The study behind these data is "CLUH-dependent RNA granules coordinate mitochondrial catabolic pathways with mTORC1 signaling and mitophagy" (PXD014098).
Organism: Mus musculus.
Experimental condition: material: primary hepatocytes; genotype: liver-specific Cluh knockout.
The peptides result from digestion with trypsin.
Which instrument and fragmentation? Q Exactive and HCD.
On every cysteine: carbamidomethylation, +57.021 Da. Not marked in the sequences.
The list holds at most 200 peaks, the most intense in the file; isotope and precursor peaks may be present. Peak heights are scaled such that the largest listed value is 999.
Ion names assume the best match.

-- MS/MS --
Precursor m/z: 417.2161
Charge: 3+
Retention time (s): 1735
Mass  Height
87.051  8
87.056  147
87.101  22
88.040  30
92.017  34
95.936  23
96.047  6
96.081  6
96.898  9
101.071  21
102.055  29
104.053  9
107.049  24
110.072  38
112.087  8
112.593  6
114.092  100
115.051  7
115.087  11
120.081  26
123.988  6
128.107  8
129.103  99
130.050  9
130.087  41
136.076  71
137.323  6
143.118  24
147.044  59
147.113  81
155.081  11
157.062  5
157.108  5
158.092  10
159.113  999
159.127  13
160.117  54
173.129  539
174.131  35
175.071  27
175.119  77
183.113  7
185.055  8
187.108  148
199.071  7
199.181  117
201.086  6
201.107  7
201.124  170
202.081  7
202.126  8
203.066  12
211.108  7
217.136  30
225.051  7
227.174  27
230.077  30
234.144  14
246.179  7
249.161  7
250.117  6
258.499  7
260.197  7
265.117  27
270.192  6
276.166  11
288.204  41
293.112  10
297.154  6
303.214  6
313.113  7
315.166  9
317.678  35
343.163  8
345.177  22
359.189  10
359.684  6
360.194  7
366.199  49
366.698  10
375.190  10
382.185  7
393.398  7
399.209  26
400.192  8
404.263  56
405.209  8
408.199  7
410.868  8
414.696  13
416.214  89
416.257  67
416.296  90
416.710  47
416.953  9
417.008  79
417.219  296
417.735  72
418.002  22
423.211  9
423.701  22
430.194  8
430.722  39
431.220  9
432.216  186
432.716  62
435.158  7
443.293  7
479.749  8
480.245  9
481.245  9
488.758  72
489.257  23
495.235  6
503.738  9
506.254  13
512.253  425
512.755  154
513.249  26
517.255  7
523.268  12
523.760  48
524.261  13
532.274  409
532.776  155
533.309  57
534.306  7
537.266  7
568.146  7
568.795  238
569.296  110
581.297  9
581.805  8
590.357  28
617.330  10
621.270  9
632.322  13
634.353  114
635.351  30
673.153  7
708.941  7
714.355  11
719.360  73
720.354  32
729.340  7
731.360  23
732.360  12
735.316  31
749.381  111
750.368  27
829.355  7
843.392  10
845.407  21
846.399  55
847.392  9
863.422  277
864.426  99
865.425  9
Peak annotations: 147.113: y1 | 303.214: y2 | 404.263: y3 | 533.309: y4 | 634.353: y5 | 317.678: y5²⁺ | 749.381: y6 | 375.190: y6²⁺ | 863.422: y7 | 432.216: y7²⁺ | 488.758: y8²⁺ | 532.274: y9²⁺ | 187.108: b2 | 129.103: y1-H2O | 130.087: y1-NH3 | 617.330: y5-NH3 | 845.407: y7-H2O | 423.211: y7-H2O²⁺ | 423.701: y7-NH3²⁺ | 479.749: y8-H2O²⁺ | 480.245: y8-NH3²⁺ | 523.268: y9-H2O²⁺ | 523.760: y9-NH3²⁺ | 829.355: b8-NH3 | 159.113: a2 | 417.219: p³⁺ | 173.129: internal-SL-CO | 183.113: internal-SL-H2O | 201.124: internal-SL | 202.081: internal-ND-CO | 230.077: internal-ND | 297.154: internal-SLN-H2O | 315.166: internal-SLN | 343.163: internal-LND | 430.194: internal-SLND | 87.056: N immonium | 88.040: D immonium | 102.055: E immonium | 112.087: R-NH3 immonium | 160.117: a2 M+1 | 174.131: internal-SL-CO M+1 | 202.126: internal-SL M+1 | 432.716: y7²⁺ M+1 | 489.257: y8²⁺ M+1 | 524.261: y9-NH3²⁺ M+1 | 532.776: y9²⁺ M+1 | 635.351: y5 M+1 | 864.426: y7 M+1 | 865.425: y7 M+2
Putative peptide: SVSLNDTETRK
Confidence: 0.90
PTMs: none
Molecular formula: C50H88N16O21
Error: -3.6 ppm
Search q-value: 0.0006
Source protein: Vesicle-associated membrane protein-associated protein A (Vapa, Q9WV55)
Position in protein: 164-174
Organism: Mus musculus
Termini: one end was not made by the enzyme